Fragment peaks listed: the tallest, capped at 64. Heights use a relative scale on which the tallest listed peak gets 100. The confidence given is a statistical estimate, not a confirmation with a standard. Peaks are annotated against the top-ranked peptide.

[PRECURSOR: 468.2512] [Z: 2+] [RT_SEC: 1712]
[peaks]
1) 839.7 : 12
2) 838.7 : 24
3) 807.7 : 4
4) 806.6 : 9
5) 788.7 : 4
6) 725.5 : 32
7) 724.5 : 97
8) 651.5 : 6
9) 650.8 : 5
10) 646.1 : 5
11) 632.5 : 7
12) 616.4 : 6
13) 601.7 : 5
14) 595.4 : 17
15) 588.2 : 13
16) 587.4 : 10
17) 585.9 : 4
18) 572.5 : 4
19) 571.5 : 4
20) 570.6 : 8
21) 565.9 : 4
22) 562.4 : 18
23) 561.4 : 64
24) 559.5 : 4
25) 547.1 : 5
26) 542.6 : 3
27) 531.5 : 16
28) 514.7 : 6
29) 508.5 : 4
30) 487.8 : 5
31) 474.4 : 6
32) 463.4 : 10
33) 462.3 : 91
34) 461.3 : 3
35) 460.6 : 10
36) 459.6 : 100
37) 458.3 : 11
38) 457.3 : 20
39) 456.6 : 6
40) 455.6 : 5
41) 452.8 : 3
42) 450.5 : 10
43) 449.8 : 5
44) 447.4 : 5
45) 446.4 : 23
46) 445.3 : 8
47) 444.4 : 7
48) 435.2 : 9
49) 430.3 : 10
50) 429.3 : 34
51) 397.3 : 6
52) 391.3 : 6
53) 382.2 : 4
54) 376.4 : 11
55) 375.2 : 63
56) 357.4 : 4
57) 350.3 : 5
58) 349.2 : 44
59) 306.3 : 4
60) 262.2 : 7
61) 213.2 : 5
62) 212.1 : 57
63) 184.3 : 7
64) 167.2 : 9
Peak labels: b3 or y3 at 375.2 | b4-H2O at 444.4 | y4-NH3 at 457.3 | p-H2O++ at 459.6 | b4 at 462.3 | b4 13C at 463.4 | y4 at 474.4 | y5 at 561.4 | y5 13C at 562.4
First choice: [Carbamyl]-MSLSVLSR
Posterior probability: 0.70
Observed mass: 934.488 Da

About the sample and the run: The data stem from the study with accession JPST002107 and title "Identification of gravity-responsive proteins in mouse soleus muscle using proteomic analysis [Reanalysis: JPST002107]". The specimen is from Mus musculus. For digestion, trypsin was used. Mass spectrometer LTQ Orbitrap Elite, fragmentation CID. Fragment tolerance: 0.5 m/z.